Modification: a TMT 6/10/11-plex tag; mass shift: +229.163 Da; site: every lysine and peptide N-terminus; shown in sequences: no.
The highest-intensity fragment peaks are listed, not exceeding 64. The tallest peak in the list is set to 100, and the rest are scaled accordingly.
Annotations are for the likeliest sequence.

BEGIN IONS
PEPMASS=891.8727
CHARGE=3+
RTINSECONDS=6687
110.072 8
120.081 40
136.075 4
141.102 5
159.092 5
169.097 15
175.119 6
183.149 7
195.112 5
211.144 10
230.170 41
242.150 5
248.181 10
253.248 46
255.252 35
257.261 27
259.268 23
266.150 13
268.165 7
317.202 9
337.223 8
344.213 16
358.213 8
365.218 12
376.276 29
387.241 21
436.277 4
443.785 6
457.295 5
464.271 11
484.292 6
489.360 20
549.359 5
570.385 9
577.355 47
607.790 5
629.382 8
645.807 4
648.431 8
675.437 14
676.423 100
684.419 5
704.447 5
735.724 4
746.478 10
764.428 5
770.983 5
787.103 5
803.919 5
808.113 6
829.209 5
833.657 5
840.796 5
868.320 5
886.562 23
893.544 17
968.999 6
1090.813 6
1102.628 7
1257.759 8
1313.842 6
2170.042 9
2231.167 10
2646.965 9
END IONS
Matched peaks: {"y1 +K": 376.276, "y2 +I": 489.360, "y3 +W": 675.437, "y4 +A": 746.478, "y5 +F": 893.544, "y9": 1257.759, "y9++": 629.382, "b1 +S": 317.202, "b2 +F": 464.271, "b3 +L": 577.355, "b4 +V": 676.423, "b6 +PL": 886.562, "a2": 436.277, "a3": 549.359, "a4": 648.431, "internal-AP-CO": 141.102, "internal-AP": 169.097, "internal-PL-CO": 183.149, "internal-PP": 195.112, "internal-PL": 211.144, "internal-LQ": 242.150, "internal-APP": 266.150, "internal-PAV": 268.165, "internal-PLF": 358.213, "internal-PPAV": 365.218, "immonium F": 120.081, "immonium W": 159.092, "tag ion": 230.170}
Best match: SFLVPLFALQAPPAVFAWIK
Confidence: firm, 99%
Other candidates: none
Formula: C129[13C]8H207N25[15N]2O27
Calculated mass: 2672.5864 Da
Precursor error: +3.7 ppm
Protein: Uncharacterized protein (KIW84_071702, A0A9D4VJF0)
Residues: 112-131
Protein's organism: Pisum sativum

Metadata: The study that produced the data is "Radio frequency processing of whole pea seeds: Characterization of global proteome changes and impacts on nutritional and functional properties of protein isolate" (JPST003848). The sample was prepared from Lathyrus oleraceus subsp. oleraceus. Digest: trypsin. Mass spectrometer used: Q Exactive.